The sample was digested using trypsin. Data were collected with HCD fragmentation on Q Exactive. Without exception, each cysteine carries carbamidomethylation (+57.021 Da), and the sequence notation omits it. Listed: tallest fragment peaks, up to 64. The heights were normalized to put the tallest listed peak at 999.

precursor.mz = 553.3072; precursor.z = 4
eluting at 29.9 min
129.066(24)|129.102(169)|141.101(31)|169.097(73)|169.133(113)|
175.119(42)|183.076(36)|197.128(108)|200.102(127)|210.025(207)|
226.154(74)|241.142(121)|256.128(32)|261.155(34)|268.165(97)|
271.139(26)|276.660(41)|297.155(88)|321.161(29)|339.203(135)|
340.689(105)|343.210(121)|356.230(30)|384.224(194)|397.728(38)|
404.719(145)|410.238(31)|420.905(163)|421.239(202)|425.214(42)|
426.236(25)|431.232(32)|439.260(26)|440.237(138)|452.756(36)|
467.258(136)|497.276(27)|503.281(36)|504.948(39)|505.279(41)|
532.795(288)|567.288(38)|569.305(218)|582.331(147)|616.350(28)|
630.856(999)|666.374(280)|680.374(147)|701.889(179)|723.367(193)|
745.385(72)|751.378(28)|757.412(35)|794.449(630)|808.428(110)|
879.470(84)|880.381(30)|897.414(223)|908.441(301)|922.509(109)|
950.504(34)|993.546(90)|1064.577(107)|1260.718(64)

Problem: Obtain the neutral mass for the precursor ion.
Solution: Applying (m/z − 1.00728) × 4 yields 2209.200 Da.

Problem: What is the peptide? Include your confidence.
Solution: {"KSPAPAQQAAPVAAQPKPEPAR": "99%"}

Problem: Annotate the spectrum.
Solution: internal PA-CO at 141.101; internal PA at 169.097; internal PV-CO at 169.133; y1 at 175.119; internal PV at 197.128; internal AQ at 200.102; internal PK at 226.154; b5++ at 241.142; internal SPA at 256.128; internal APV at 268.165; internal QAA at 271.139; b6++ at 276.660; internal PAQ at 297.155; internal AAPV at 339.203; b7++ at 340.689; y3 at 343.210; a4 at 356.230; b4 at 384.224; y7++ at 397.728; b8++ at 404.719; y12+++ at 420.905; y12+++ isotope at 421.239; internal PAQQ at 425.214; b9-H2O++ at 431.232; b9++ at 440.237; y8-H2O++ at 452.756; internal PVAAQ at 467.258; y9++ at 497.276; y10++ at 532.795; internal PAQQAA at 567.288; y5 at 569.305; y11++ at 582.331; y12++ at 630.856; y13++ at 666.374; b7 at 680.374; y14++ at 701.889; b16++ at 757.412; y7 at 794.449; b8 at 808.428; b9 at 879.470; y8 at 922.509; b10 at 950.504; y9 at 993.546; y10 at 1064.577

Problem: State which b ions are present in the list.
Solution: b4, b5, b6, b7, b8, b9, b10 and b16.

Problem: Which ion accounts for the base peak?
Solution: m/z 630.856: y12++, the last 12 residues (PVAAQPKPEPAR), charge 2+.